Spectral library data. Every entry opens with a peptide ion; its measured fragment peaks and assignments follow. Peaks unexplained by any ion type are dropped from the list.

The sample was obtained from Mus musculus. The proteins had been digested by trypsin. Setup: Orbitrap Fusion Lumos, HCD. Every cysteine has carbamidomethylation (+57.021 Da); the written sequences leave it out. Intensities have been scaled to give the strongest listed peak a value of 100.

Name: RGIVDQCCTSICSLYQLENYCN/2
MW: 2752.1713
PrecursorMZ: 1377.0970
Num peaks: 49
133.044 10 imm(C(cam))
275.082 10 y2-H2O
276.065 9 y2-NH3
292.130 8 YQ internal
293.093 100 y2
324.103 28 YC internal
327.215 10 b3
357.177 9 LEN internal
389.147 9 ENY-H2O internal
398.291 9 a4
407.158 13 ENY internal
426.282 29 b4
438.145 27 y3-H2O
456.155 39 y3
492.248 10 SLYQ internal
520.244 13 LENY internal
541.312 44 b5
567.191 10 ENYC internal
570.198 31 y4
669.367 18 b6
699.243 23 y5
795.303 14 y6-NH3
812.331 47 y6
816.865 16 b14-H2O 2+
825.878 8 b14 2+
829.402 18 b7
907.408 13 b15 2+
922.381 11 y7-H2O
923.363 10 y7-NH3
940.392 28 y7
971.439 18 b16 2+
989.433 18 b8
1027.982 24 b17 2+
1086.435 12 y8-NH3
1090.484 30 b9
1092.511 13 b18 2+
1103.450 35 y8
1149.516 9 b19 2+
1177.521 24 b10
1222.546 10 b20-NH3 2+
1231.059 43 b20 2+
1262.600 21 a11
1290.597 91 b11
1450.637 38 b12
1463.595 9 y11
1537.679 14 b13
1650.741 56 b14
1813.805 31 b15
1941.900 13 b16
Probability correct: 0.99